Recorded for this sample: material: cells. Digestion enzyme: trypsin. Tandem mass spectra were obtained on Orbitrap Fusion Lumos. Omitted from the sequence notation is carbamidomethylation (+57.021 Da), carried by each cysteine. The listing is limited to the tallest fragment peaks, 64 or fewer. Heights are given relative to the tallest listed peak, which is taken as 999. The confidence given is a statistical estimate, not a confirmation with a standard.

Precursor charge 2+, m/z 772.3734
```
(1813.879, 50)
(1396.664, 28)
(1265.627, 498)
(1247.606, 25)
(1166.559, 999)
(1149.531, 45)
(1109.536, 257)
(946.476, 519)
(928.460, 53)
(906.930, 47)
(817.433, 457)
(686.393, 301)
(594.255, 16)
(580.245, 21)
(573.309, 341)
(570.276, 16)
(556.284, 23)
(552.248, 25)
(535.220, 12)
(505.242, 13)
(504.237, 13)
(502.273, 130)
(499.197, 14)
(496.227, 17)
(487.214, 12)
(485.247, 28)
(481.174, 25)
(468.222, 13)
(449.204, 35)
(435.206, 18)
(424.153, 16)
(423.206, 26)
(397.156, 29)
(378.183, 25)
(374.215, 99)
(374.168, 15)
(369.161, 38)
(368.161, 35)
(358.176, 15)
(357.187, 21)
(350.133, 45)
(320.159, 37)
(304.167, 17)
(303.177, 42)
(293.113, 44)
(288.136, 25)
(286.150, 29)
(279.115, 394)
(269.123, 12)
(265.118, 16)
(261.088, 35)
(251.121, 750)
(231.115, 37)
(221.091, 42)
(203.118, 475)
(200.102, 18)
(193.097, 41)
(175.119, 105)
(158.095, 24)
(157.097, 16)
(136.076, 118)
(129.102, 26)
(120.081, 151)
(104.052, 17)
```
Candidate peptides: {"FMVGYEMLAQAQR": "99%"}
Mods: none
Theoretical neutral mass: 1542.7323 Da
Matched intensity: 86%
Bonds covered: 12 of 12
Measured neutral mass: 1542.732 Da
Peaks accounted for: y(10) 1166.559, a(2) 251.121, y(8) 946.476, y(11) 1265.627, y(7) 817.433, b(2) 279.115, y(5) 573.309, y(6) 686.393, y(9) 1109.536, immonium F 120.081, y(4) 502.273, immonium Y 136.076, y(1) 175.119, y(3) 374.215, y(8)-H2O 928.460, int(GYE) 350.133, y(10)-NH3 1149.531, int(YE) 293.113, y(2) 303.177, int(GY) 221.091, int(GY-CO) 193.097, int(MV) 231.115, int(VGY) 320.159, int(VGYE) 449.204, int(EM) 261.088, y(2)-NH3 286.150, y(4)-NH3 485.247, y(12) 1396.664, int(VG-CO) 129.102, b(3) 378.183, int(MVG) 288.136, y(11)-H2O 1247.606, int(GYEM) 481.174, y(5)-NH3 556.284, y(3)-NH3 357.187, int(AQ) 200.102, b(4) 435.206, immonium M 104.052, int(YEM) 424.153, int(VG) 157.097, int(YE-CO) 265.118